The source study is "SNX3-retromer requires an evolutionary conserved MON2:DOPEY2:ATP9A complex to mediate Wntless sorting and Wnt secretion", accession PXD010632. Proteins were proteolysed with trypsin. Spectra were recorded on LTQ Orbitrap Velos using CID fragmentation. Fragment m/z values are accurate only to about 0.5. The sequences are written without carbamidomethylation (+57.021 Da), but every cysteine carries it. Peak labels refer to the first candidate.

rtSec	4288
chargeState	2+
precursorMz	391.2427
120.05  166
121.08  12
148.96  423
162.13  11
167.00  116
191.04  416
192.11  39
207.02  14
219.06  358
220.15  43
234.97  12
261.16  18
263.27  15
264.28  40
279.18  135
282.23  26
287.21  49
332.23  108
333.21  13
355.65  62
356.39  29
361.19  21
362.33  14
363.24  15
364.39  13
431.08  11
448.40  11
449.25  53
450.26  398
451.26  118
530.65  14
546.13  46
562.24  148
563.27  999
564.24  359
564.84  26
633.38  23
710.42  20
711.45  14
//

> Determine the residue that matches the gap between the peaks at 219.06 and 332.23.
Measured gap 113.17 versus residue mass 113.08: a match to leucine or isoleucine (L/I).

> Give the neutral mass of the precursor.
Evaluating 2 × (m/z − 1.00728) gives 780.471 Da.

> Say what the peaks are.
120.05 → F immonium
191.04 → a2
219.06 → b2
264.28 → y2
282.23 → y5²⁺
332.23 → b3
355.65 → y6²⁺
361.19 → a4
450.26 → y4
451.26 → y4 isotope
563.27 → y5
564.24 → y5 isotope

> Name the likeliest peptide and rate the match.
{"AFLGELK(+4)": 0.95}

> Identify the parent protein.
DNA-dependent protein kinase catalytic subunit (PRKDC, P78527), residues 199 to 205.

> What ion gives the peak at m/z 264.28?
Peak at m/z 264.28, assigned y2: the last 2 residues (LK), charge 1+.

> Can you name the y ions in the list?
y2, y4, y5 and y6.

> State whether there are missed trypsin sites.
Missed cleavages: none.